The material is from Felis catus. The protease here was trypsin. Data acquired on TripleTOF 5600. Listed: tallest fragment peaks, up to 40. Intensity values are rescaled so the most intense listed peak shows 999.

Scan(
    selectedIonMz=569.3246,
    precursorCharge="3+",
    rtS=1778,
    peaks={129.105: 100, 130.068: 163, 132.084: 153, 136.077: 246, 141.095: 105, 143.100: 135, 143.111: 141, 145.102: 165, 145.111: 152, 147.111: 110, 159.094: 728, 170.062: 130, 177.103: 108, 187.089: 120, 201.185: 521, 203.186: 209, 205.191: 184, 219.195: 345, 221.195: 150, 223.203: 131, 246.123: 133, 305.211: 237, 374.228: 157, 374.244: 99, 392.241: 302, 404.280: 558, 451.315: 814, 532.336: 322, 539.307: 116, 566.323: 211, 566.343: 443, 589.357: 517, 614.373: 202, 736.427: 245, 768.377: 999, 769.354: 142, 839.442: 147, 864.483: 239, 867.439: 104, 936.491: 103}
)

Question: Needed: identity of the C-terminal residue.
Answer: Lysine [K].

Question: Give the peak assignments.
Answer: 451.315 = y1 +K(+304.21), 614.373 = y2 +Y, 404.280 = b1 +(+304.21)-V, 532.336 = b2 +Q, 589.357 = b3 +G, 736.427 = b4 +F, 864.483 = b5 +Q, 305.211 = whole tag

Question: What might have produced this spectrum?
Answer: (+304.21)-VQGFQVEYK(+304.21)
Estimated probability: 0.99

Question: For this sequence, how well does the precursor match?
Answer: The mass error is -8.2 ppm, as the calculated m/z is 569.3293.

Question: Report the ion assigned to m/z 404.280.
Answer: m/z 404.280 is assigned as b1, that is, the first residue (V), charge 1+.

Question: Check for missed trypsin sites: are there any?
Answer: There are none.